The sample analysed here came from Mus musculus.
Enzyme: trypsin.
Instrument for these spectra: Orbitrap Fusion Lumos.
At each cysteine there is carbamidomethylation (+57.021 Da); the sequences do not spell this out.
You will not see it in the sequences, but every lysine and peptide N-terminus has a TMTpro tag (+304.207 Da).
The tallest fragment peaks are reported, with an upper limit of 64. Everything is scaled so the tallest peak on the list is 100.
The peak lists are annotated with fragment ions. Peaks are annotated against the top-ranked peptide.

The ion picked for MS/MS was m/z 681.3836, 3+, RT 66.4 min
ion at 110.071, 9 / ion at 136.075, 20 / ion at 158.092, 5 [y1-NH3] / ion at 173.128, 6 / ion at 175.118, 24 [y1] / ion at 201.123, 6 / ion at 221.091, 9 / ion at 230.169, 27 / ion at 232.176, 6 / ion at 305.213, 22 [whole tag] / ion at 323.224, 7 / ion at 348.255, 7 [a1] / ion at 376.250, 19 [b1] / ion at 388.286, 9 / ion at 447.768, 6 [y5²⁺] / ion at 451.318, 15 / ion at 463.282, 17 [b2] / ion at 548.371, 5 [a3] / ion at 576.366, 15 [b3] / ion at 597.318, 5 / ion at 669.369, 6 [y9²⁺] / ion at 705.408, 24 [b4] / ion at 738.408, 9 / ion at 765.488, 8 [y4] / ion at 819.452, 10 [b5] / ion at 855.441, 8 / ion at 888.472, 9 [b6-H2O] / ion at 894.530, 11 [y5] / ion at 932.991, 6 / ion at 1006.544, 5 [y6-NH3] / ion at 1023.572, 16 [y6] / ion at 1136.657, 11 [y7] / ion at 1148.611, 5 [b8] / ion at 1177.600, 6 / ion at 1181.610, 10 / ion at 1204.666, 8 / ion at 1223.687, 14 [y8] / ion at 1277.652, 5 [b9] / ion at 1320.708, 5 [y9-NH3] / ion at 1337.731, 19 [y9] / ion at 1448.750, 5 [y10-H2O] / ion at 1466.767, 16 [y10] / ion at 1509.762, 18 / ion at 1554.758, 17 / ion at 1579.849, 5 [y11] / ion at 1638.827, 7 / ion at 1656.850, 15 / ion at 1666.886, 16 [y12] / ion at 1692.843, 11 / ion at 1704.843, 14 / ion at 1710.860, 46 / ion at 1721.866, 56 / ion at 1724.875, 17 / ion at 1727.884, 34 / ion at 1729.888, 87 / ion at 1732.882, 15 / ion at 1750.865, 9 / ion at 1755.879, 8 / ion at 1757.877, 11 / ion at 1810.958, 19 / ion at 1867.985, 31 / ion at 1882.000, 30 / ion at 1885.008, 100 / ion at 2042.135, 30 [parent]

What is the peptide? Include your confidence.
ASLENSLEETKGR
How sure: very strong

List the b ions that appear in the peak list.
b1, b2, b3, b4, b5, b8 and b9.

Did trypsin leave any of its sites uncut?
1, namely after K11.